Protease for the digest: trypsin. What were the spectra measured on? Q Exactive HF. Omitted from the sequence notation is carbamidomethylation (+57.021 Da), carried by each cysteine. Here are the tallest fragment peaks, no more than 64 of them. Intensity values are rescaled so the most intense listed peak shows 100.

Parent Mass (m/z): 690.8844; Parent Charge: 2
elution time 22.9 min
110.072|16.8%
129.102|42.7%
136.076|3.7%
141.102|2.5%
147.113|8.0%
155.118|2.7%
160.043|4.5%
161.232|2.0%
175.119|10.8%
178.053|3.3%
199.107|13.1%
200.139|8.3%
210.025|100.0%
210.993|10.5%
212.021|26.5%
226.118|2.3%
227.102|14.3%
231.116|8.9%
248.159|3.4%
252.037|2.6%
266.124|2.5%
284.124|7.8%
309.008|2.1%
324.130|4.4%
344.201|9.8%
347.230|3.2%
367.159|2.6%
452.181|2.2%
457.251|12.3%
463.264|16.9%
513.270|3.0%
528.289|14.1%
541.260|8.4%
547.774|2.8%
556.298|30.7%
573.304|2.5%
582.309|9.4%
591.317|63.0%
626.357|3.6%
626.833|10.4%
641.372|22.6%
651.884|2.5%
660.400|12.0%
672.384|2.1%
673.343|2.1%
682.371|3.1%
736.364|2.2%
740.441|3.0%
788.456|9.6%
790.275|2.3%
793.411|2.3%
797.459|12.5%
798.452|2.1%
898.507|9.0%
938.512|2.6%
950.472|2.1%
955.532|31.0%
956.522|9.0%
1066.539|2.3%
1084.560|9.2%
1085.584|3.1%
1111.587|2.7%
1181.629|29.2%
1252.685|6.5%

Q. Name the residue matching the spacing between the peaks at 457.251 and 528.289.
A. The gap comes to 71.038. The residue that fits is alanine (A), residue mass 71.037.

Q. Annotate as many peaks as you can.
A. 591.317 is y13^2, 955.532 is y11, 1181.629 is y13, 641.372 is y7, 528.289 is y6, 797.459 is y9, 457.251 is y5, 175.119 is y1, 626.833 is y14^2, 582.309 is y13-18^2, 898.507 is y10, 541.260 is int. PEGTGV, 200.139 is b2, 284.124 is int. PEG, 682.371 is prec-17^2, 740.441 is y8, 938.512 is y11-17, 226.118 is int. GPA

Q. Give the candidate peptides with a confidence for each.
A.
1. KAPEGTGVIAGGPAR | very strong